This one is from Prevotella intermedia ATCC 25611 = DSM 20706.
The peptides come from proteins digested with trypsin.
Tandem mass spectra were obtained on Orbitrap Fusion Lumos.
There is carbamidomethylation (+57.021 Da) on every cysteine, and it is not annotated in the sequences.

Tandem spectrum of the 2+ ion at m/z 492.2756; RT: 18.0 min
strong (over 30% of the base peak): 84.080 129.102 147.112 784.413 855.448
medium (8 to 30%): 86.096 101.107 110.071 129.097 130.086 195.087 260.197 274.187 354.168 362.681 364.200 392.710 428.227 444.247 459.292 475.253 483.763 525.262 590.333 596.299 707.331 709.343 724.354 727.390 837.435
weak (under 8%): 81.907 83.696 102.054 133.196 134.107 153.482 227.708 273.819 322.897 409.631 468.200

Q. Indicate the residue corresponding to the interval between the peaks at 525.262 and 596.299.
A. The observed gap, 71.037, agrees with the residue mass of alanine (A), 71.037.

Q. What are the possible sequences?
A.
1. KAGHMAQIK (prob. 0.99)

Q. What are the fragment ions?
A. 147.112 (y1 +K); 260.197 (y2 +I); 459.292 (y4 +AQ); 590.333 (y5 +M); 727.390 (y6 +H); 364.200 (y6²⁺); 784.413 (y7 +G); 392.710 (y7²⁺); 855.448 (y8 +A); 428.227 (y8²⁺); 525.262 (b5); 596.299 (b6 +A); 724.354 (b7 +Q); 362.681 (b7²⁺); 837.435 (b8 +I); 129.102 (y1-H2O); 130.086 (y1-NH3); 707.331 (b7-NH3); 354.168 (b7-NH3²⁺); 101.107 (a1); 483.763 (precursor-NH3²⁺); 195.087 (internal-GH); 468.200 (internal-HMAQ); 84.080 (immonium K-NH3); 86.096 (immonium L/I); 110.071 (immonium H)

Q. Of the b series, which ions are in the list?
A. b5, b6, b7 and b8.